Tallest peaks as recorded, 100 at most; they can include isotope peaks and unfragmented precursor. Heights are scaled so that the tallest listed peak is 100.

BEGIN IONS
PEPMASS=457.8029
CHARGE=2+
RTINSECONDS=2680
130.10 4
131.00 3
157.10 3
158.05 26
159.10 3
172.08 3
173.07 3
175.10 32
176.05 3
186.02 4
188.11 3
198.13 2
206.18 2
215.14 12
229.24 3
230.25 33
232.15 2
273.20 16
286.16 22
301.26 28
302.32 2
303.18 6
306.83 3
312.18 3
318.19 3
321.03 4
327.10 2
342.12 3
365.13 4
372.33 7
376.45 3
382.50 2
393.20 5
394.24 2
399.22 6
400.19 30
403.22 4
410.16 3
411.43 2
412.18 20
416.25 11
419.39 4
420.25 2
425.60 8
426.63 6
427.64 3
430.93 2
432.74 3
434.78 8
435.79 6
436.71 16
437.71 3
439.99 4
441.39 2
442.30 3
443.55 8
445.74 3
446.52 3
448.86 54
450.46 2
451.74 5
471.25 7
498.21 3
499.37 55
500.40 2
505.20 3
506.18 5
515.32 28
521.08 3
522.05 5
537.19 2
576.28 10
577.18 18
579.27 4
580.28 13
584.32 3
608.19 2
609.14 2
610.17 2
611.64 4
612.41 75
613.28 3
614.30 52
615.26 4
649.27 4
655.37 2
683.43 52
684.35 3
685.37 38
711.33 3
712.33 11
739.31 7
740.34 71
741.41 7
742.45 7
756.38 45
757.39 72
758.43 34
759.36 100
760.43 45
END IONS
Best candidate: [+229.1629]-AVVIAGR - 99%
PTMs: a TMT 6/10/11-plex tag on the N-terminus
Chemical formula: C38[13C]4H76N11[15N]O10
Explained intensity: 47%
Backbone bonds with an ion: 6 of 6
Protein: Antithrombin-III (SERPINC1, P01008)
Location: 419-425
Species: Homo sapiens
Termini: one end was not made by the enzyme
Order not fixed by the main ion series: none
Peak labels:
612.41  b4
740.34  b6
499.37  b3
448.86  p-18(2+)
683.43  b5
614.30  y6
175.10  y1
400.19  b2
301.26  b1
515.32  y5
158.05  y1-17
286.16  y3-17
273.20  a1
215.14  y2-17
416.25  y4
741.41  b6 isotope
372.33  a2
303.18  y3
399.22  y4-17
615.26  y6 isotope
613.28  b4 isotope
684.35  b5 isotope
157.10  y1-18
232.15  y2
500.40  b3 isotope

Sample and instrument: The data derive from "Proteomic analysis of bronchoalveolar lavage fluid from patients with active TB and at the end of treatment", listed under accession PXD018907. This one is from Homo sapiens. BALF supernatant filtered, concentrated, albumin/IgG depleted, acetone precipitated, FASP trypsin digestion, TMT 10-plex labelling, pooled, C18 StageTip high-pH fractionation (10 fractions); nanoLC C18, Orbitrap Fusion Lumos, positive DDA SPS-MS3. Experimental condition: material: bronchoalveolar lavage fluid supernatant; mixed groups: active TB pretreatment and end of treatment in one TMT set; extract: albumin and IgG depleted, C18 StageTip fractionated peptides; fraction: fraction 5. The digesting enzyme was trypsin. Fragmentation was carried out by CID, with Orbitrap Fusion Lumos as the instrument. Low-resolution MS/MS; allow 0.5 m/z on fragment masses.